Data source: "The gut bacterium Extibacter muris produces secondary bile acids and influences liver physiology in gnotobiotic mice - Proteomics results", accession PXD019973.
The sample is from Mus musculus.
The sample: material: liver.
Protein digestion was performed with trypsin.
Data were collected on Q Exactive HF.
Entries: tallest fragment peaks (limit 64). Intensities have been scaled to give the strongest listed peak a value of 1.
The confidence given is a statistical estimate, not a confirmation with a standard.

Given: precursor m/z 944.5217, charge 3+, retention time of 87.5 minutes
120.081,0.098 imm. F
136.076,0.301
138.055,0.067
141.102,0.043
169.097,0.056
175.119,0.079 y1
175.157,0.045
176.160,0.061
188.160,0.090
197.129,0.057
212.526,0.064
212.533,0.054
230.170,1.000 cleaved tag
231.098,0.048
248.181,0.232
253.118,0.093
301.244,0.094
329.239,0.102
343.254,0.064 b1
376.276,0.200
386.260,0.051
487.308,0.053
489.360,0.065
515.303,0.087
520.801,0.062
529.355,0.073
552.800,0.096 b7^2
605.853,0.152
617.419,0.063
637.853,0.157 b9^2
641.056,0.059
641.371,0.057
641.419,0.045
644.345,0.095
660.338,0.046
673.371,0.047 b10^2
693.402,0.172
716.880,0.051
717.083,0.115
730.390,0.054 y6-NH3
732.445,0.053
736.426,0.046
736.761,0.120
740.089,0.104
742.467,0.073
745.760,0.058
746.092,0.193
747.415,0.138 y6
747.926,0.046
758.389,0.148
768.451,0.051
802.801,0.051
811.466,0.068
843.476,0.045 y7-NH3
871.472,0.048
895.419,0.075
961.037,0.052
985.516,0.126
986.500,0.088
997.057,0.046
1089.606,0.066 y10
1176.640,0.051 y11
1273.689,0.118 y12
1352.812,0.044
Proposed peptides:
1) [+229.1629]-IREESLM[+15.9949]LGAVNPSTGALPFQSLR (prob. 90%)
Elemental formula: C121[13C]4H208N33[15N]O38S
Share of listed intensity explained: 32%
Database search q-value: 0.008
Source protein: Guanidino acid hydrolase, mitochondrial (Agmat, A2AS89)
Location: 103-126
Protein's organism: Mus musculus